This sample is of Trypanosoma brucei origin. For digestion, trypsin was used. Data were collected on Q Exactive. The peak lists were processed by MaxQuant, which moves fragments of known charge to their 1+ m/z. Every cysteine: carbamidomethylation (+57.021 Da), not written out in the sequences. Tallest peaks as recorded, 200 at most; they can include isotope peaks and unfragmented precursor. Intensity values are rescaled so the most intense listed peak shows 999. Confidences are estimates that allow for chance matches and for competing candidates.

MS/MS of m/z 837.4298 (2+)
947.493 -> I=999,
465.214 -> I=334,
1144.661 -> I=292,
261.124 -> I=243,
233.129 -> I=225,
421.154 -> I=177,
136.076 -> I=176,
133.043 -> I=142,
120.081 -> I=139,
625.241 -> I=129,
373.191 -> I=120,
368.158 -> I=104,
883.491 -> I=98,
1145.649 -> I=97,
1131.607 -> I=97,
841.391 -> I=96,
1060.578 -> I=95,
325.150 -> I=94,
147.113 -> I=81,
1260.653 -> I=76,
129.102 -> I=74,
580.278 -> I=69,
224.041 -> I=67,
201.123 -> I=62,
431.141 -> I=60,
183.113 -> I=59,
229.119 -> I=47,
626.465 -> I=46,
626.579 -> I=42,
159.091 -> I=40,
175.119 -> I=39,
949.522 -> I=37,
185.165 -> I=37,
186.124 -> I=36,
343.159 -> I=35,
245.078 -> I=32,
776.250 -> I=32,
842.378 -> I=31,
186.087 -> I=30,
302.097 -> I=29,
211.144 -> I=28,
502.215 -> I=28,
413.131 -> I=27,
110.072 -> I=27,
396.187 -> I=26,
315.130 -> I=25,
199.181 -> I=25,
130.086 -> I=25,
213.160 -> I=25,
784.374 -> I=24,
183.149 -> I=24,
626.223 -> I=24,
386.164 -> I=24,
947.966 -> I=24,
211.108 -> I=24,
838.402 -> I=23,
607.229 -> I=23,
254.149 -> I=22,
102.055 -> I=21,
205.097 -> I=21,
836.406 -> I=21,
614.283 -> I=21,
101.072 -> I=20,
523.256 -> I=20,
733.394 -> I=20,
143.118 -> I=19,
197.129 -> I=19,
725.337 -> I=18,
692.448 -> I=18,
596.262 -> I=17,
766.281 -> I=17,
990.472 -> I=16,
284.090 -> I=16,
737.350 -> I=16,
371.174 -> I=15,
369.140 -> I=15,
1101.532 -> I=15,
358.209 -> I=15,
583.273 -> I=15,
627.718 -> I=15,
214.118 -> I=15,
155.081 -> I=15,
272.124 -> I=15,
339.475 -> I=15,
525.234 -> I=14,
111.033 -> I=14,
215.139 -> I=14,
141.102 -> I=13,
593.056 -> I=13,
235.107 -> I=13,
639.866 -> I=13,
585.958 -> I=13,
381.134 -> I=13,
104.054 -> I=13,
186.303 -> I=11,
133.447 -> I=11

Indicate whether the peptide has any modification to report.
No, there is none to report.

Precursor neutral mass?
The calculation (m/z − 1.00728) × 2 returns 1672.845 Da.

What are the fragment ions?
* 175.119 = y_1 +R
* 737.350 = y_6
* 947.493 = y_8 +PL
* 1060.578 = y_9 +I
* 1131.607 = y_10 +A
* 1260.653 = y_11 +E
* 229.119 = b_2 +EV
* 343.159 = b_3 +N
* 614.283 = b_6 +AEA
* 211.108 = b_2-H2O
* 325.150 = b_3-H2O
* 396.187 = b_4-H2O
* 525.234 = b_5-H2O
* 596.262 = b_6-H2O
* 102.055 = a_1
* 201.123 = a_2
* 272.124 = internal AEA
* 315.130 = internal NAE
* 386.164 = internal NAEA
* 120.081 = immonium F

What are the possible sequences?
EVNAEAIPLANFTER [secure]

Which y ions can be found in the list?
y1, y6, y8, y9, y10 and y11.

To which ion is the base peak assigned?
m/z 947.493 is identified as y_8, representing the last 8 residues (PLANFTER), charge 1+.

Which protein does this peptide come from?
Abnormal spindle-like microcephaly-associated protein ASH domain-containing protein (Tb06.3D8.330, Q583U1), residues 1489 to 1503.